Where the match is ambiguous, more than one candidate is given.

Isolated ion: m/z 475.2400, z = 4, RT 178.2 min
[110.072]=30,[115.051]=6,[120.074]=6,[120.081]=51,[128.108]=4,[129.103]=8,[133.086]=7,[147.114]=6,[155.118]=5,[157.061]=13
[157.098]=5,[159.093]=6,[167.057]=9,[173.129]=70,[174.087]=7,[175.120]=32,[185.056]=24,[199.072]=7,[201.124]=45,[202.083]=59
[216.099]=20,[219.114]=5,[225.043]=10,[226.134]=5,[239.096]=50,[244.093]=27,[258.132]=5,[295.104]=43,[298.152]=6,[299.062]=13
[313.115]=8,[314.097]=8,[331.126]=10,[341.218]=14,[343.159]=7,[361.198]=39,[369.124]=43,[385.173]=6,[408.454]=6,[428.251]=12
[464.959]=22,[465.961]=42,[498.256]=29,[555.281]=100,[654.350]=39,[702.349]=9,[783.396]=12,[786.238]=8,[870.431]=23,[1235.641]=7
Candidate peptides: {"LSNEVSRLESEVGHWR": "fairly high, 90%"}
Mods: none | Formula: C81H128N26O27 | Explained intensity: 55% | Species: Homo sapiens
Matched peaks:
175.120: y1
361.198: y2
498.256: y3
555.281: y4
654.350: y5
783.396: y6
870.431: y7
201.124: b2
173.129: a2
129.103: int. VG-CO
157.098: int. VG
174.087: int. SN-CO
202.083: int. SN
216.099: int. NE-CO
244.093: int. NE
313.115: int. SNE-H2O
331.126: int. SNE
110.072: imm H
159.093: imm W

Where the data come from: Taxon: Homo sapiens. The sample: strain: HEK293T; material: cells; method: Q Exactive, data-dependent MS/MS. The protease here was trypsin. Fragmentation = HCD.